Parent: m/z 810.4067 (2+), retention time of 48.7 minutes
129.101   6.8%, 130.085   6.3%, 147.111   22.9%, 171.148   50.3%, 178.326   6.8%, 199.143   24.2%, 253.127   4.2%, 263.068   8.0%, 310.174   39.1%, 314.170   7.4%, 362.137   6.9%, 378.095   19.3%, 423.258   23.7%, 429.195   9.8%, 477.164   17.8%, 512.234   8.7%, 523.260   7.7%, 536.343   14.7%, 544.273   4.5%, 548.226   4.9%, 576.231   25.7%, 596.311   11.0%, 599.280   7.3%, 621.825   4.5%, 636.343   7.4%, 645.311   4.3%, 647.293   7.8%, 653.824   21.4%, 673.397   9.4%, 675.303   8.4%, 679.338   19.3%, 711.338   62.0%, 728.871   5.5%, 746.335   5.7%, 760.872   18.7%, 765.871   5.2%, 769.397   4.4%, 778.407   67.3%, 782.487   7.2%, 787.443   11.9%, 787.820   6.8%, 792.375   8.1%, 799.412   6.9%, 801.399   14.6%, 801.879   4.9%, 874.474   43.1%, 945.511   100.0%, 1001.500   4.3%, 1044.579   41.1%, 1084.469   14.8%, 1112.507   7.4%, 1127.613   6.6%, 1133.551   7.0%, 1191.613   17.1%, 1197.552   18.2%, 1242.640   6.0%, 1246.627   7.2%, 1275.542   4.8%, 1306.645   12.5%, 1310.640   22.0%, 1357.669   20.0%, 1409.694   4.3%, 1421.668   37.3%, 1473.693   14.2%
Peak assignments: y1 147.111 | y2 310.174 | y3 423.258 | y4 536.343 | y5 673.397 | y6 787.443 | y7 874.474 | y8 945.511 | y9 1044.579 | y10 1191.613 | y10++ 596.311 | y11 1306.645 | y11++ 653.824 | y12 1421.668 | y12++ 711.338 | y13++ 760.872 | b2 199.143 | b3 314.170 | b4 429.195 | b5 576.231 | b6 675.303 | b7 746.335 | b10 1084.469 | b11 1197.552 | b11++ 599.280 | b12 1310.640 | b13 1473.693 | y1-H2O 129.101 | y1-NH3 130.085 | y10-CH4SO 1127.613 | y11-CH4SO 1242.640 | y11-CH4SO++ 621.825 | y11-NH3++ 645.311 | y12-CH4SO 1357.669 | y12-CH4SO++ 679.338 | y13-CH4SO++ 728.871 | b5-CH4SO 512.234 | b11-CH4SO 1133.551 | b13-CH4SO 1409.694 | a2 171.148 | p-CH4SO++ 778.407 | p-H2O++ 801.399 | internal DM(ox) 263.068 | internal DM(ox)V 362.137 | internal DDM(ox) 378.095 | internal VDDM(ox) 477.164
Top candidate: VVDDM(ox)VASNHLLYK
Reliability: high
Modified residues: oxidation on M5
Mass error: -2.2 ppm
Observed mass: 1618.799 Da
Cleavage: one end was not made by the enzyme
Order not fixed by the main ion series: none

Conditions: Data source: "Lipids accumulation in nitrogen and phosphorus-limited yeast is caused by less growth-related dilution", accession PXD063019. Organisms in this study: Yarrowia lipolytica and Rhodotorula toruloides. The sample: strain: IFO0880; material: cells; method: label-free data-dependent acquisition, Orbitrap Fusion Lumos. The peptides come from proteins digested with trypsin. Precursors were fragmented using HCD.